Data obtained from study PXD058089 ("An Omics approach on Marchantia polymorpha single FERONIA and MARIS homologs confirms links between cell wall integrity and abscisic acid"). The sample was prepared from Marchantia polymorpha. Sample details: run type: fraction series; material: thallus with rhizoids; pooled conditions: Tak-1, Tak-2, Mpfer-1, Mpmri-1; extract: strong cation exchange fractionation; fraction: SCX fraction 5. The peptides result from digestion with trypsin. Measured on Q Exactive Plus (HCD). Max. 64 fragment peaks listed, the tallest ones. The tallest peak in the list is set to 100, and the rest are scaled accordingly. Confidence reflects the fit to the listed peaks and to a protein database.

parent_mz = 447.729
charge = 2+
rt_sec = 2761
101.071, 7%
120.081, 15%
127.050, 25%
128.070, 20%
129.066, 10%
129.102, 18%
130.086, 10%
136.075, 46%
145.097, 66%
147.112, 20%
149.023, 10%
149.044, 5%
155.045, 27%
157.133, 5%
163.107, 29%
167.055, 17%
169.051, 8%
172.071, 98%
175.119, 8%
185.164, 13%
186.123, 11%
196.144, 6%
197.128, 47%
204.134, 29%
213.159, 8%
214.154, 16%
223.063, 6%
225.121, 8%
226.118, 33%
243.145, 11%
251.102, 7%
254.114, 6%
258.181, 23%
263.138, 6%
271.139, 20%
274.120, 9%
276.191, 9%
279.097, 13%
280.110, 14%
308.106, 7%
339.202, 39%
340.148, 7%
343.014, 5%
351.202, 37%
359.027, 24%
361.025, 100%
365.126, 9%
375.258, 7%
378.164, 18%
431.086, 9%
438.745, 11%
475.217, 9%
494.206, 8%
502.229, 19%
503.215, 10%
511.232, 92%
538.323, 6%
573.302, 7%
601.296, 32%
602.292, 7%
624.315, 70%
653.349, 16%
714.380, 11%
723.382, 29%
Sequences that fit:
1. GNVIC(cam)FGK: 0.99
Modified residues: carbamidomethylation on C5; Share of listed intensity explained: 38%; Bonds covered: 6 of 7; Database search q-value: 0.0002; Protein: Large ribosomal subunit protein uL16c (rpl16, P06383); Residues: 24-31; Order not fixed by the main ion series: G1-N2
Peak annotations: 120.081 [Imm-F], 129.102 [y(1)-18], 130.086 [y(1)-17], 147.112 [y(1)], 155.045 [b(2)-17], 172.071 [b(2)], 186.123 [y(2)-18], 204.134 [y(2)], 243.145 [a(3)], 254.114 [b(3)-17], 271.139 [b(3)], 351.202 [y(3)], 365.126 [internal C(cam)FG], 494.206 [y(4)-17], 511.232 [y(4)], 624.315 [y(5)], 723.382 [y(6)]